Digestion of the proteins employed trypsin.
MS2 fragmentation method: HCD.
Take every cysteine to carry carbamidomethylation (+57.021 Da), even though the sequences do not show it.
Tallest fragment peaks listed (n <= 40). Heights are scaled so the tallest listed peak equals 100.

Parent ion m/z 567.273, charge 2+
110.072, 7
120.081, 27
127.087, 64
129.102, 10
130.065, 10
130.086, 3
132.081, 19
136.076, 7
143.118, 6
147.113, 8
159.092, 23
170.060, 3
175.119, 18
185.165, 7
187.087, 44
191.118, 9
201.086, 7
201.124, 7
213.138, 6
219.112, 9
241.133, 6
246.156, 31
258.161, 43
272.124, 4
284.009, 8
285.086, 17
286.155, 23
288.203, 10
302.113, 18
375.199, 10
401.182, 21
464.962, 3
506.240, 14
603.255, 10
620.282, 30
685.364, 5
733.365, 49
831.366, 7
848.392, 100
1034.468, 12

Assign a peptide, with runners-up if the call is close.
VWDLNMEAR
Match probability: 99%

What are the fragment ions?
ion	m/z
y1+	175.12
y2+	246.16
y3+	375.20
y4+	506.24
y5+	620.28
y6+	733.37
y7+	848.39
y8+	1034.47
b2+	286.16
b3+	401.18
y5-NH3+	603.26
y7-NH3+	831.37
a2+	258.16
internal EA	201.09
internal WD	302.11
W immonium	159.09